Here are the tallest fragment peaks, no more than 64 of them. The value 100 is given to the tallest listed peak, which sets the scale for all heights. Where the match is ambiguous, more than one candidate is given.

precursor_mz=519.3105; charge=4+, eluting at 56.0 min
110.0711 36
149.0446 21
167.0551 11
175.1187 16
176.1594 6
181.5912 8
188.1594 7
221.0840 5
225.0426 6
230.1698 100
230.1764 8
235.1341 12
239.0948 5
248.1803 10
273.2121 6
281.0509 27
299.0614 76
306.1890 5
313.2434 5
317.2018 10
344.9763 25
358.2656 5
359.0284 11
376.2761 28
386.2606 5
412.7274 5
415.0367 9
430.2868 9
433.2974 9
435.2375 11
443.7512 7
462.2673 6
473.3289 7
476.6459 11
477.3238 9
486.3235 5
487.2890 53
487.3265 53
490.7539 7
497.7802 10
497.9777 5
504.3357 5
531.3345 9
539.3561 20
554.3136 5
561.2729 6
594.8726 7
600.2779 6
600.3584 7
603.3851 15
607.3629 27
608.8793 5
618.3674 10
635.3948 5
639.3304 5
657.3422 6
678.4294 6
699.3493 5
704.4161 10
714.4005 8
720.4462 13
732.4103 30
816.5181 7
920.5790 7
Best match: [+229.1629]-SLTSNHQK[+229.1629]ISSGK[+229.1629] (confidence 0.99)
Formula: C81[13C]12H159N22[15N]3O27; Calculated mass: 2073.2151 Da; Mass error: -1.1 ppm; Neutral mass: 2073.213 Da; Residues whose order the peaks leave open: none
Assignments:
- 110.0711: imm. H
- 230.1698: tag ion
- 317.2018: b1
- 358.2656: y1-H2O
- 376.2761: y1
- 430.2868: b2
- 433.2974: y2
- 435.2375: b6 2+
- 490.7539: b7-NH3 2+
- 531.3345: b3
- 539.3561: y6 2+
- 594.8726: y7-NH3 2+
- 600.3584: b4-H2O
- 603.3851: y7 2+
- 607.3629: y4
- 618.3674: b4
- 704.4161: a5
- 714.4005: b5-H2O
- 720.4462: y5
- 732.4103: b5

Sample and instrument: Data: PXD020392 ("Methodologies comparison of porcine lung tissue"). Sample from Sus scrofa domesticus. The study compares lung proteomes of control pigs and pigs that breathed hydrogen sulfide, using this as a test case for MS2, SPS-MS3 and real-time-search MS3 acquisition of TMT-labelled peptides. All conditions are pooled in one TMT 11-plex, so each run holds a mix of control and H2S samples and differs only in acquisition method. Sample conditions: material: lung tissue; tmt mix: control and hydrogen sulfide inhalation lung samples; fraction: fraction 4. Proteins were digested with trypsin. Acquisition details: instrument Orbitrap Fusion Lumos, fragmentation HCD.